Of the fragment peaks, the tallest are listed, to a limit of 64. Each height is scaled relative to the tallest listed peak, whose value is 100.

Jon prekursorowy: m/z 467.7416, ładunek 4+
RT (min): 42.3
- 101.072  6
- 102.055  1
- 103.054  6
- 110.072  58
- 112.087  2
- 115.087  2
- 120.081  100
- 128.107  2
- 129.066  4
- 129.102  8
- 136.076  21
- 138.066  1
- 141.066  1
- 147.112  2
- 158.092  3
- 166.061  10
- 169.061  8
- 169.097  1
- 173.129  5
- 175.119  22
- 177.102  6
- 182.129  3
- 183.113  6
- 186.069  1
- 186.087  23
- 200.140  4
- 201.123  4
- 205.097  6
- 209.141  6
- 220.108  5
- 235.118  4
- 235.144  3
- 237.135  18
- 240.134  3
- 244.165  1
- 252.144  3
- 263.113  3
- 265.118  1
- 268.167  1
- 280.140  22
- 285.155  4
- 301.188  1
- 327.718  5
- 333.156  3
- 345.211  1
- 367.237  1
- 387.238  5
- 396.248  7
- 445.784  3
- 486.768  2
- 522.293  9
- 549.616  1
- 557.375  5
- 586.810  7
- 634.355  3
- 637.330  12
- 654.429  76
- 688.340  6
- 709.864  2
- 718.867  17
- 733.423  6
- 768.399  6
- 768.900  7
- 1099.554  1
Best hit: FGQVYTEAKRPPGFDR, 0.99
Mods: none
Formula: C85H126N24O24
Mass error: -0.2 ppm
Intensity explained: 42%
Bonds covered: 9 of 15
Protein: Dolichyl-diphosphooligosaccharide--protein glycosyltransferase subunit STT3A (STT3A, P46977)
Position in protein: 647-662
Taxon: Homo sapiens
Precursor neutral mass: 1866.937 Da
Annotation:
- 101.072  6 Imm-Q
- 102.055  1 Imm-E
- 103.054  6 unassigned
- 110.072  58 unassigned
- 112.087  2 Imm-R-NH3
- 115.087  2 unassigned
- 120.081  100 Imm-F
- 128.107  2 unassigned
- 129.066  4 unassigned
- 129.102  8 unassigned
- 136.076  21 Imm-Y
- 138.066  1 unassigned
- 141.066  1 unassigned
- 147.112  2 unassigned
- 158.092  3 y1-NH3+
- 166.061  10 unassigned
- 169.061  8 unassigned
- 169.097  1 unassigned
- 173.129  5 unassigned
- 175.119  22 y1+
- 177.102  6 a2+
- 182.129  3 unassigned
- 183.113  6 unassigned
- 186.069  1 unassigned
- 186.087  23 unassigned
- 200.140  4 unassigned
- 201.123  4 unassigned
- 205.097  6 b2+
- 209.141  6 unassigned
- 220.108  5 unassigned
- 235.118  4 unassigned
- 235.144  3 unassigned
- 237.135  18 unassigned
- 240.134  3 unassigned
- 244.165  1 unassigned
- 252.144  3 unassigned
- 263.113  3 unassigned
- 265.118  1 unassigned
- 268.167  1 unassigned
- 280.140  22 unassigned
- 285.155  4 GQV internal
- 301.188  1 unassigned
- 327.718  5 unassigned
- 333.156  3 b3+
- 345.211  1 unassigned
- 367.237  1 unassigned
- 387.238  5 unassigned
- 396.248  7 unassigned
- 445.784  3 unassigned
- 486.768  2 y8++
- 522.293  9 y9++
- 549.616  1 unassigned
- 557.375  5 unassigned
- 586.810  7 y10++
- 634.355  3 unassigned
- 637.330  12 y11++
- 654.429  76 unassigned
- 688.340  6 y6+
- 709.864  2 y12-H2O++
- 718.867  17 y12++
- 733.423  6 unassigned
- 768.399  6 y13++
- 768.900  7 y13++ M+1
- 1099.554  1 unassigned

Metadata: The origin of the sample is Homo sapiens. Sample conditions: material: colon tissue; method: LC-MS/MS, Q Exactive HF. Peptides were produced with trypsin as the protease. The experiment used HCD for fragmentation.